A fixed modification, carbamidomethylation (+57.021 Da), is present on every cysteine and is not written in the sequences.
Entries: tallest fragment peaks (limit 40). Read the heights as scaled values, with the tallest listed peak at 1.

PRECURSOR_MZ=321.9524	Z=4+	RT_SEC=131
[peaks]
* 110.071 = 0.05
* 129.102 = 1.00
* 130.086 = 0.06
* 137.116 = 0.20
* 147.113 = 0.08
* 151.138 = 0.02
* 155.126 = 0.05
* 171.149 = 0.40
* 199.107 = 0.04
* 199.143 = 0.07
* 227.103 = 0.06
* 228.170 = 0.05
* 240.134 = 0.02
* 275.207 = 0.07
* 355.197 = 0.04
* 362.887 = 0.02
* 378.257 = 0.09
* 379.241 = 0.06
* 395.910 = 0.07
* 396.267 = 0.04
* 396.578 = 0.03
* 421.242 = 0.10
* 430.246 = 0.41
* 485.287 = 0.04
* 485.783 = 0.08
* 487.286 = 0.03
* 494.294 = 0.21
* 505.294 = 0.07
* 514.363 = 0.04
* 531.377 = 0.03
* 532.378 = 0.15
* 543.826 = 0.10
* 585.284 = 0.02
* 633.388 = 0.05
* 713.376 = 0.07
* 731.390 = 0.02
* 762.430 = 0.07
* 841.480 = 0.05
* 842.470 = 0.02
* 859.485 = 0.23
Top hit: VVVKPEKTEKK
P(correct): 0.99
PTMs: none; Elemental formula: C58H105N15O17; Calculated mass: 1283.7813 Da; Matched intensity: 81%; Bond coverage: 9 of 10; Source protein: Protein PRRC2C (PRRC2C, Q9Y520); Location: 1046-1056; Neutral mass: 1283.780 Da
Peak identities:
129.102	y1-18
430.246	y7^2+
171.149	a2
859.485	y7
494.294	y8^2+
421.242	y7-18^2+
543.826	y9^2+
147.113	y1
485.783	y8-17^2+
395.910	y10^3+
199.143	b2
505.294	y4
762.430	y6
713.376	int. PEKTEK
275.207	y2
130.086	y1-17
227.103	int. PE
841.480	y7-18
228.170	int. VK
633.388	y5
355.197	int. KPE
199.107	int. PE-28
485.287	y8-18^2+
487.286	y4-18
362.887	y9^3+
585.284	int. PEKTE

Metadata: Sampled organism(s): Homo sapiens. Recorded for this sample: extract: whole proteome; method: triplex SILAC (light/medium/heavy), basic reversed-phase fractionation, Q Exactive; silac mix: light lenalidomide 1 uM, medium lenalidomide 10 uM, heavy DMSO; fraction: 14. The enzyme used for digestion was trypsin. Fragmentation type: HCD.